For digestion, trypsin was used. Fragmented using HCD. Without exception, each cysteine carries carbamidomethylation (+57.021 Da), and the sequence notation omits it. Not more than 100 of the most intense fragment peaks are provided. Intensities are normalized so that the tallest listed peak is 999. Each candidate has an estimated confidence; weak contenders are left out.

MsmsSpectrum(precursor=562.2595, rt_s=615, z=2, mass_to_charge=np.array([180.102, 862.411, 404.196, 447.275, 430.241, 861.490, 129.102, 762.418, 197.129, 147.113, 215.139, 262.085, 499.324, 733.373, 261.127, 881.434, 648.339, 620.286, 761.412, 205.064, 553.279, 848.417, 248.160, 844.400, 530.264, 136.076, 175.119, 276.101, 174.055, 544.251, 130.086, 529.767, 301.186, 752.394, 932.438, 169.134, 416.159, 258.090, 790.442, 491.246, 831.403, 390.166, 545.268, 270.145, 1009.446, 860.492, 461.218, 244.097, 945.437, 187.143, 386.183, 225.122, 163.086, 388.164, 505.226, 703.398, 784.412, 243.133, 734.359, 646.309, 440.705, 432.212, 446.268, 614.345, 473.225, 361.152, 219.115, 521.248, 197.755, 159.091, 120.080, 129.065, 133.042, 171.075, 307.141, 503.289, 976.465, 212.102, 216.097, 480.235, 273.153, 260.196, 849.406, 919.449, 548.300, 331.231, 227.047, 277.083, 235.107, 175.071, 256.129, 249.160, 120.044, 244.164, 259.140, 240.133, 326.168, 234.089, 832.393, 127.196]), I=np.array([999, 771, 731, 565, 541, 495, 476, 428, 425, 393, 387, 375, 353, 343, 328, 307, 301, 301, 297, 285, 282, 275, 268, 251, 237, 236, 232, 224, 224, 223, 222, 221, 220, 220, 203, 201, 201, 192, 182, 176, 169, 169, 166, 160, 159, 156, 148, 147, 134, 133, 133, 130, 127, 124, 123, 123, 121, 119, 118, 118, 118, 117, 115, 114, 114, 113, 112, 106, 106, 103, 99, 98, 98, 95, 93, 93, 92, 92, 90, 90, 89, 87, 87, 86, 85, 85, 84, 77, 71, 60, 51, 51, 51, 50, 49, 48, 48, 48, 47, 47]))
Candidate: M[Oxidation]GASM[Oxidation]DPAALK
Assignment confidence: 0.90
Modifications: oxidation on M1 and oxidation on M5
Formula: C45H78N12O17S2
Theoretical neutral mass: 1122.5049 Da
Error: -0.4 ppm
Explained intensity: 16%
Cleavages seen: 8 of 10
Peak labels: 147.113 y1; 260.196 y2; 331.231 y3; 499.324 y5; 614.345 y6; 848.417 y8; 919.449 y9; 976.465 y10; 205.064 b2; 276.101 b3; 129.102 y1-H2O; 130.086 y1-NH3; 831.403 y8-NH3; 480.235 y10-NH3++; 212.102 b3-CH4SO; 258.090 b3-H2O